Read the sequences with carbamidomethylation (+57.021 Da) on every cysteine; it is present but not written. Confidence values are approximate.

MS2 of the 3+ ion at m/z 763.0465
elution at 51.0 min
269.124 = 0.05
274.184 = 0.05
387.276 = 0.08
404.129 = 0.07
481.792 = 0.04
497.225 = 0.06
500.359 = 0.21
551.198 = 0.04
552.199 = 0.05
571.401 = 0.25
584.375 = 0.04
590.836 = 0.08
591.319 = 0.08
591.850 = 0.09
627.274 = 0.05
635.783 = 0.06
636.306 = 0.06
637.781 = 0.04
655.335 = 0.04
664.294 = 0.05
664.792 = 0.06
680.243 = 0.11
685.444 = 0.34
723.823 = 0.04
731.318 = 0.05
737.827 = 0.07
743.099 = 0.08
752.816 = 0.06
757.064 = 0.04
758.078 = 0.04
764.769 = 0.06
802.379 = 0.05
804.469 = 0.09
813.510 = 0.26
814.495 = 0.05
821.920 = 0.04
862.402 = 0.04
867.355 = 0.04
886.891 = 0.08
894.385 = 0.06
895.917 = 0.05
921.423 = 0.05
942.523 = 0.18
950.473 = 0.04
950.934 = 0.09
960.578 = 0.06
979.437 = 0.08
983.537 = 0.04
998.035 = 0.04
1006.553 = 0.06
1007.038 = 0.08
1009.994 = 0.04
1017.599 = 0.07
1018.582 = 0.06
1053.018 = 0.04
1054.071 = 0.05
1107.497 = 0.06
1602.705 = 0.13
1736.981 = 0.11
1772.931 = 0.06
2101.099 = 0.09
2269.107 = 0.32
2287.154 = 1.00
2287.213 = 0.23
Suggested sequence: CDQFEKLGEYGFQNALIVR
Confidence: very high
Modified residues: only the fixed ones
Formula: C102H155N27O31S
Source protein: Albumin (ALB, P02769)
Observed mass: 2286.118 Da
Order not fixed by the main ion series: C1-D2, K6-L7, G8-E9, I17-R19
Peak labels: 387.276 -> y3; 500.359 -> y4; 571.401 -> y5; 685.444 -> y6; 813.510 -> y7; 960.578 -> y8; 1017.599 -> y9; 590.836 -> y10(2+); 804.469 -> y14(2+); 1736.981 -> y15; 942.523 -> y16(2+); 1006.553 -> y17(2+); 404.129 -> b3; 551.198 -> b4; 680.243 -> b5; 921.423 -> b7; 1107.497 -> b9; 635.783 -> b10(2+); 664.294 -> b11(2+); 737.827 -> b12(2+); 1602.705 -> b13; 950.934 -> b16(2+); 998.035 -> y17-17(2+); 627.274 -> b10-17(2+); 2287.154 -> precursor; 664.792 -> b11(2+) iso1

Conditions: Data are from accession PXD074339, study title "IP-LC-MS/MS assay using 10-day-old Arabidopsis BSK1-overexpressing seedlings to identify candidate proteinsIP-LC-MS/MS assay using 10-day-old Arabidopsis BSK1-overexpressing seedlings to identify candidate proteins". organism=Arabidopsis thaliana. Digested with trypsin. Note that the data were acquired on timsTOF Pro with CID fragmentation.